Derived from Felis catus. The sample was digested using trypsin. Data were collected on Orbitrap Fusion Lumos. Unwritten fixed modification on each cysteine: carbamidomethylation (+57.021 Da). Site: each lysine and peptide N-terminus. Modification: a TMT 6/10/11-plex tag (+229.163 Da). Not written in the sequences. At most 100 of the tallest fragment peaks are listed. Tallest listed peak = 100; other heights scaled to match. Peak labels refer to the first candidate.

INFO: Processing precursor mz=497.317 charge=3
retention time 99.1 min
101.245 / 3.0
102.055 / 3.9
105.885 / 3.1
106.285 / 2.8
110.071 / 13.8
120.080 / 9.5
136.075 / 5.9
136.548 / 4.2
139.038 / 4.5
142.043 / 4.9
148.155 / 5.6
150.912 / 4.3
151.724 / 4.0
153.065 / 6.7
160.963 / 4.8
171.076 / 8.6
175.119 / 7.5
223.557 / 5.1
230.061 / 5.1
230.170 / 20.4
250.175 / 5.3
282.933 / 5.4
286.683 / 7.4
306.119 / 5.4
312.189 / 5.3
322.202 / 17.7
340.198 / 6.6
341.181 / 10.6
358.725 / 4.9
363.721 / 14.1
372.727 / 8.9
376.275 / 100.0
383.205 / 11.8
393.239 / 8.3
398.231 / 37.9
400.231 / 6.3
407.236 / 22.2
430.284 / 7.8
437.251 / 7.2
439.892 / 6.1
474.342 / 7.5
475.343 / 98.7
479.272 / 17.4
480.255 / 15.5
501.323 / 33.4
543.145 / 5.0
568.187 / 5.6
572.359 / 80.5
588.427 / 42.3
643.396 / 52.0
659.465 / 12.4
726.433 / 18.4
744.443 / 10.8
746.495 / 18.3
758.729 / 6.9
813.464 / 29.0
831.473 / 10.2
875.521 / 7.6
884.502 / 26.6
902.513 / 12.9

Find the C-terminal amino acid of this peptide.
Lysine (K).

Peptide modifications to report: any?
No, there is none to report.

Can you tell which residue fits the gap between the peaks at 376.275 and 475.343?
Gap of 99.068 observed, consistent with residue mass 99.068 for valine (V).

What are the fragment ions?
y1 +K = 376.275 | y2 +V = 475.343 | y3 +L = 588.427 | y4 +A = 659.465 | y5 +S = 746.495 | b2 +SI = 430.284 | b3 +A = 501.323 | b4 +A = 572.359 | b5 +A = 643.396 | b6 +T = 744.443 | b7 +S = 831.473 | b8 +A = 902.513 | b6-18 = 726.433 | b7-18 = 813.464 | b8-18 = 884.502 | whole tag = 230.170

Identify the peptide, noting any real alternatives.
SIAAATSALVK 0.99

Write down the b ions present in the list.
b2, b3, b4, b5, b6, b7 and b8.